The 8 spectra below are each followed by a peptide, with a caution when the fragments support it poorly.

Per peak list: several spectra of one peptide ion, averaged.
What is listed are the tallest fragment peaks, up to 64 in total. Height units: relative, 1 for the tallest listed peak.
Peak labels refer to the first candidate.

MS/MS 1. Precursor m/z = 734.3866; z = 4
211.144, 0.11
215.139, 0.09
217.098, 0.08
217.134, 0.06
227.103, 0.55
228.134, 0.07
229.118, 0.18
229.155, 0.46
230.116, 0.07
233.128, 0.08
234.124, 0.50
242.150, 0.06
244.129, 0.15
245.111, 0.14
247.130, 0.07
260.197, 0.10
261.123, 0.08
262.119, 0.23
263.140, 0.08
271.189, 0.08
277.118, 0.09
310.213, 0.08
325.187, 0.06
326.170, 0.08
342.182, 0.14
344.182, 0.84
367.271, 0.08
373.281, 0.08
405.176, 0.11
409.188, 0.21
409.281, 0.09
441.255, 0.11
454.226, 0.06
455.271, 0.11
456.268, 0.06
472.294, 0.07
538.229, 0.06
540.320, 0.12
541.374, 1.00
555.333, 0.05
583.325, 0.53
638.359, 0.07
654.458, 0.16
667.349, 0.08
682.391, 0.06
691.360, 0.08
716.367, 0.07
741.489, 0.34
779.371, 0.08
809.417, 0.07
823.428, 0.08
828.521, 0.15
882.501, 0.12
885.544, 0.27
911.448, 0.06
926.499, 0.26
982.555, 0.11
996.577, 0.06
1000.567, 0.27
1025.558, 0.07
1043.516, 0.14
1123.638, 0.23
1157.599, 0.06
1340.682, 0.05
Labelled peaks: 260.197 = y_2 +LK; 373.281 = y_3 +L; 541.374 = y_5 +PA; 271.189 = y_5++; 654.458 = y_6 +I; 741.489 = y_7 +S; 828.521 = y_8 +S; 885.544 = y_9 +G; 1000.567 = y_10 +D; 262.119 = b_2 +NF; 409.188 = b_3 +F; 538.229 = b_4 +E; 779.371 = b_6 +QL; 911.448 = b_16++; 982.555 = y_10-H2O; 716.367 = y_14-NH3++; 691.360 = b_12-H2O++; 234.124 = a_2; 405.176 = int. FEQ
Call: NFFEQLGVLTHLSDYGLDGSSIPALLK, 99%
Modified residues: none | Residues the ladder does not order: N1-F2, Q5-L6, G7-G16, P23-A24, L26-K27

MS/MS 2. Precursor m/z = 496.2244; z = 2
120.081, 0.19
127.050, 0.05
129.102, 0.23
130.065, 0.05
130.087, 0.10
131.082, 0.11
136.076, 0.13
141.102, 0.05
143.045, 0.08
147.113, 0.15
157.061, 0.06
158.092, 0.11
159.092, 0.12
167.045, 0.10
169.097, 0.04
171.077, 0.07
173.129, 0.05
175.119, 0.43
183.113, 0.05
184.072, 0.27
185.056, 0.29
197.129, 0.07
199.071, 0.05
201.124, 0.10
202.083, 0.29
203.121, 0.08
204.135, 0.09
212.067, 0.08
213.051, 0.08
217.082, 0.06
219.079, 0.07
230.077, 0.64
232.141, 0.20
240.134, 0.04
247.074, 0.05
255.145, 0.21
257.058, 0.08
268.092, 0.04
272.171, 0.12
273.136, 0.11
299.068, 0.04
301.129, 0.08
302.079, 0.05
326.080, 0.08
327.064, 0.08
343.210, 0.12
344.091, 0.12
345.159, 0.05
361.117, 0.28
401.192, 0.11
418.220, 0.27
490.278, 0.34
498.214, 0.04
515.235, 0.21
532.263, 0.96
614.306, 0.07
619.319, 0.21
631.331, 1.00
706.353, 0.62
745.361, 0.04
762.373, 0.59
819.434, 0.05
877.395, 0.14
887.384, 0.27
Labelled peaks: 175.119 = y_1 +R; 232.141 = y_2 +G; 418.220 = y_3 +W; 532.263 = y_4 +N; 631.331 = y_5 +V; 762.373 = y_6 +M; 877.395 = y_7 +D; 230.077 = b_2 +ND; 361.117 = b_3 +M; 158.092 = y_1-NH3; 401.192 = y_3-NH3; 515.235 = y_4-NH3; 614.306 = y_5-NH3; 212.067 = b_2-H2O; 213.051 = b_2-NH3; 344.091 = b_3-NH3; 202.083 = a_2; 219.079 = int. DM-CO; 247.074 = int. DM; 273.136 = int. NW-CO; 301.129 = int. NW; 345.159 = int. MVN; 159.092 = imm(W)
Call: NDMVNWGR, 99%
Modified residues: none | Residues the ladder does not order: none

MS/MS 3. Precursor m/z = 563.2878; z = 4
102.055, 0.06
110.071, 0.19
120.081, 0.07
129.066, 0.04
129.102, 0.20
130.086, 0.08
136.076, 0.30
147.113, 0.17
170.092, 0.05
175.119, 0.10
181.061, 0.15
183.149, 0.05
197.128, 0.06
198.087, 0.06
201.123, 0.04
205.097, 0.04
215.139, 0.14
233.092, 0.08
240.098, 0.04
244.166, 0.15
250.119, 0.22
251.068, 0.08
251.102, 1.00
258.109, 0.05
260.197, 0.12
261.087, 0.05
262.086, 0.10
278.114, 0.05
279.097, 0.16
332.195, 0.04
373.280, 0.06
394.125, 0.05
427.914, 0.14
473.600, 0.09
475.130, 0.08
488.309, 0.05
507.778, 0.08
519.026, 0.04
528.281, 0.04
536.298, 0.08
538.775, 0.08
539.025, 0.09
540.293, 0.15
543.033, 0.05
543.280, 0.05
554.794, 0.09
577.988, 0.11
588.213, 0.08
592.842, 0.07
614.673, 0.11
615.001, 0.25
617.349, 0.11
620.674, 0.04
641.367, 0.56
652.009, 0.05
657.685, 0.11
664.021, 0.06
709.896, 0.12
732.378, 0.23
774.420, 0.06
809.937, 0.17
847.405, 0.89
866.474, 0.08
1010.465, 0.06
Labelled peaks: 175.119 = y_1 +R; 536.298 = y_9++; 592.842 = y_10++ +L; 641.367 = y_11++ +P; 427.914 = y_11+++; 709.896 = y_12++ +H; 473.600 = y_12+++; 774.420 = y_13++ +E; 809.937 = y_14++ +A; 540.293 = y_14+++; 866.474 = y_15++ +I; 577.988 = y_15+++; 620.674 = y_16+++ +Q; 262.086 = b_2 +NM[Oxidation]; 198.087 = b_2-CH4SO; 102.055 = imm(E); 110.071 = imm(H)
Call: NM[Oxidation]EQIAEHPLEENLAALRR, 99%
Modified residues: oxidation on M2 | Residues the ladder does not order: N1-M2, E11-R18

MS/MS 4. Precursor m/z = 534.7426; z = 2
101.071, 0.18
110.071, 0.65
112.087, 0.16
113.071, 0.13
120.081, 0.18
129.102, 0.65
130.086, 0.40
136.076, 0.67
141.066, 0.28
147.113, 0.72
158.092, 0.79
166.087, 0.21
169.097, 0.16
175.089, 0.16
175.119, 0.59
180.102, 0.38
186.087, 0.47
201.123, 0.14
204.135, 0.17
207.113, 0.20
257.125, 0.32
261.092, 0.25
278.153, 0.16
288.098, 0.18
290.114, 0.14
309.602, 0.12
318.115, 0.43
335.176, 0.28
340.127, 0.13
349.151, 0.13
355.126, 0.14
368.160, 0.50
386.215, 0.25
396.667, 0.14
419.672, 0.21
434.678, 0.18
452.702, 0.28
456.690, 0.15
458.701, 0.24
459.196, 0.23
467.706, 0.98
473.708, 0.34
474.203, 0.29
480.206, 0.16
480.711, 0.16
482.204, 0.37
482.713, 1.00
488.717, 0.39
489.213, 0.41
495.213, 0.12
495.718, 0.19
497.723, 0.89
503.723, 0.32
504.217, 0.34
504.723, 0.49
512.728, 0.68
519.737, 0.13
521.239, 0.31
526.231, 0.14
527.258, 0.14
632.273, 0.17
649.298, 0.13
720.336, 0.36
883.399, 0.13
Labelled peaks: 147.113 = y_1 +K; 278.153 = y_2 +M; 335.176 = y_3 +G; 521.239 = y_5 +GE; 649.298 = y_6 +Q; 720.336 = y_7 +A; 883.399 = y_8 +Y; 186.087 = b_2 +NA; 349.151 = b_3 +Y; 129.102 = y_1-H2O; 130.086 = y_1-NH3; 504.217 = y_5-NH3; 632.273 = y_6-NH3; 158.092 = a_2; 526.231 = precursor-NH3++; 257.125 = int. AQG; 318.115 = int. EGM; 101.071 = imm(Q); 136.076 = imm(Y)
Call: NAYAQGEGMK, 99%
Modified residues: none | Residues the ladder does not order: N1-A2, G6-E7

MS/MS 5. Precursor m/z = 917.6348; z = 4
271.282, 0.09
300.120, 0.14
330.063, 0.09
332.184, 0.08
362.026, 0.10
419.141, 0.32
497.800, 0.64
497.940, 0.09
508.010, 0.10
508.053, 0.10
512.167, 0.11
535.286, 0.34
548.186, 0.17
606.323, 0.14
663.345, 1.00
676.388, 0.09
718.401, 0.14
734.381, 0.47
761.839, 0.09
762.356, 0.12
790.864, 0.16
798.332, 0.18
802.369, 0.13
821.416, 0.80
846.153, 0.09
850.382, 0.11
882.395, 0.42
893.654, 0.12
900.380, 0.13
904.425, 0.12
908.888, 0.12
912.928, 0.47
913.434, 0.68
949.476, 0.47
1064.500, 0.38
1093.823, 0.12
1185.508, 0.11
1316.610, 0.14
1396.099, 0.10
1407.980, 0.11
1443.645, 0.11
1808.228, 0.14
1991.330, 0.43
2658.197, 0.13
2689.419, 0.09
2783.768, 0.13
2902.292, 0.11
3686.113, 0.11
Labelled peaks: 535.286 = y_5; 606.323 = y_6 +A; 663.345 = y_7 +G; 734.381 = y_8 +A; 821.416 = y_9 +S; 949.476 = y_10 +Q; 1064.500 = y_11 +D; 790.864 = y_16++; 912.928 = y_18++ +PF; 913.434 = y_18++ M+1
Call: [Acetyl]-MSTS[Phospho]DDIHN[Deamidated]TTATGKC[Carbamidomethyl]PFHQGGHDQSAGAGTTTR, 25% / [Acetyl]-MS[Phospho]TSDDIHN[Deamidated]TTATGKC[Carbamidomethyl]PFHQGGHDQSAGAGTTTR, 20% / [Acetyl]-MST[Phospho]SDDIHN[Deamidated]TTATGKC[Carbamidomethyl]PFHQGGHDQSAGAGTTTR, 15% / [Acetyl]-MSTSDDIHN[Deamidated]T[Phospho]TATGKC[Carbamidomethyl]PFHQGGHDQSAGAGTTTR, 10% / none of these, 30%
These differ only in where the modification sits.

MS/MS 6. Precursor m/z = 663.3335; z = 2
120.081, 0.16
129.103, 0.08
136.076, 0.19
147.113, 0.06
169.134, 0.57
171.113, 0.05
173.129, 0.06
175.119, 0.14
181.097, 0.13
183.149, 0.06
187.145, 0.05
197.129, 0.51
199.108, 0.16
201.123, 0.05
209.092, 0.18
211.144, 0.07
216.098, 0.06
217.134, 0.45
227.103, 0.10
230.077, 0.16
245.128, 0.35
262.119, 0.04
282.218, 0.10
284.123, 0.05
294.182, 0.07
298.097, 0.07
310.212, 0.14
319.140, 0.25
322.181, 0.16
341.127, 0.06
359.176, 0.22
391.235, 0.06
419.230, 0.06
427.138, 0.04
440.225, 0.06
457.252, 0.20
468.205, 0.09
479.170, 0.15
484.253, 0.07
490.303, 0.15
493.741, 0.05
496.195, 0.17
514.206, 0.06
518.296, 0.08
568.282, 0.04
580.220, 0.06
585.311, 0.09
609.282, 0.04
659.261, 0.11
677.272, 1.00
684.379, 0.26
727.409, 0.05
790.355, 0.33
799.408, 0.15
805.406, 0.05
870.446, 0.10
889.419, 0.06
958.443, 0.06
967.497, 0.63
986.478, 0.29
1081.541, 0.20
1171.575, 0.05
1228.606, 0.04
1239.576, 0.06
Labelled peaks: 175.119 = y_1 +R; 457.252 = y_4 +PNA; 585.311 = y_5 +Q; 684.379 = y_6 +V; 799.408 = y_7 +D; 870.446 = y_8 +A; 967.497 = y_9 +P; 484.253 = y_9++; 1081.541 = y_10 +N; 1228.606 = y_11 +F; 245.128 = b_2 +PF; 359.176 = b_3 +N; 440.225 = y_4-NH3; 568.282 = y_5-NH3; 217.134 = a_2; 284.123 = int. PAD; 120.081 = imm(F)
Call: PFNPADVQPNAR, 99%
Modified residues: none | Residues the ladder does not order: P9-A11

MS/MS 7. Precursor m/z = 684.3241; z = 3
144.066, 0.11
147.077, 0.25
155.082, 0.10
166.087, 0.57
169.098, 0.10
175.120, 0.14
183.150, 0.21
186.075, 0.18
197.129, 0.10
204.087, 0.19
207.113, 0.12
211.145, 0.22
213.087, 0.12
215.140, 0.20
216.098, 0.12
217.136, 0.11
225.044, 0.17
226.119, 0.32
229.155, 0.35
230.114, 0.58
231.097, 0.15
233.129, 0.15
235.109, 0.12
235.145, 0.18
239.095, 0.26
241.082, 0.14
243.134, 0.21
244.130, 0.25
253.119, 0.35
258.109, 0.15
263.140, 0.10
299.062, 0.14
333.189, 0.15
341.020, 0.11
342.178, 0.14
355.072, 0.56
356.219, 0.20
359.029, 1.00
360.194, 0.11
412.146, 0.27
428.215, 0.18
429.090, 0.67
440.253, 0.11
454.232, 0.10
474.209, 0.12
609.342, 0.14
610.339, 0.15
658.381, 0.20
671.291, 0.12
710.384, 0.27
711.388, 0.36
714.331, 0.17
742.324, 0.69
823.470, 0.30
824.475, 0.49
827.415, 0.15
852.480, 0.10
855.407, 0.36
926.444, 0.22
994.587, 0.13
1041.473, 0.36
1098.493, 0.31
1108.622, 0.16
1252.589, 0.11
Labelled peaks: 166.087 = y_1 +F; 253.119 = y_2 +S; 671.291 = b_6; 742.324 = b_7 +A; 855.407 = b_8 +I; 926.444 = b_9 +A; 1041.473 = b_10 +D; 1098.493 = b_11 +G; 235.109 = y_2-H2O; 714.331 = a_7; 827.415 = a_8; 342.178 = int. GVNA; 360.194 = int. PYV
Call: NGNRDNAIADGPYVGVNASF, 90%
Modified residues: none | Residues the ladder does not order: N1-N6, P12-A18

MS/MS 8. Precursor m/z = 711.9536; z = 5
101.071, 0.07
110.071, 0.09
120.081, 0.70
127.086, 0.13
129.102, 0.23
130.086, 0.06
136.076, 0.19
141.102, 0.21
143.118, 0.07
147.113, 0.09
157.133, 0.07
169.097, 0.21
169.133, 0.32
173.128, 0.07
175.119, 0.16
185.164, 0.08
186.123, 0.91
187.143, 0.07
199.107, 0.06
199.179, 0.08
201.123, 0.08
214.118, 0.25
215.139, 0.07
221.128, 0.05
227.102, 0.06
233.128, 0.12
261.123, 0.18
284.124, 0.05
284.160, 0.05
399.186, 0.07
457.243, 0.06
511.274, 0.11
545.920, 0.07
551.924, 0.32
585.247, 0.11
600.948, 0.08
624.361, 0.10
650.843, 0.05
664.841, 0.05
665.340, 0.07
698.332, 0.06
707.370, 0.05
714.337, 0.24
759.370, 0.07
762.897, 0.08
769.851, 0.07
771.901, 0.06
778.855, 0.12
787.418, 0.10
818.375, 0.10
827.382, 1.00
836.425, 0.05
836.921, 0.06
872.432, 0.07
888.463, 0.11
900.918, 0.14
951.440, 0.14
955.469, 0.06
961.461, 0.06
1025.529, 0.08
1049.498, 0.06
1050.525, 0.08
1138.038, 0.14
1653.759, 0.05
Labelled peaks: 175.119 = y_1 +R; 511.274 = y_4 +HAQ; 624.361 = y_5 +L; 787.418 = y_6 +Y; 888.463 = y_7 +T; 1025.529 = y_8 +H; 714.337 = y_12++; 778.855 = y_13++ +E; 1653.759 = y_14 +P; 827.382 = y_14++; 551.924 = y_14+++; 900.918 = y_15++ +F; 600.948 = y_15+++; 951.440 = y_16++ +T; 1138.038 = y_19++ +PYI; 1049.498 = y_27+++; 214.118 = b_2 +NV; 769.851 = y_13-H2O++; 818.375 = y_14-H2O++; 186.123 = a_2; 187.143 = int. IT-CO; 199.107 = int. PE-CO; 215.139 = int. IT; 227.102 = int. PE; 233.128 = int. PY-CO; 261.123 = int. PY; 284.124 = int. PEG; 284.160 = int. PVS; 399.186 = int. PVSD; 585.247 = int. PVSDAD; 101.071 = imm(Q); 110.071 = imm(H); 120.081 = imm(F); 136.076 = imm(Y)
Call: NVPVSDADIEKLPYITFPEGSEEHTYLHAQR, 90%
Modified residues: none | Residues the ladder does not order: N1-V2, P3-V4, S5-L12, P13-I15, G20-E23, H28-Q30

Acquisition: Organism(s): Escherichia coli. Peptides were fragmented with HCD.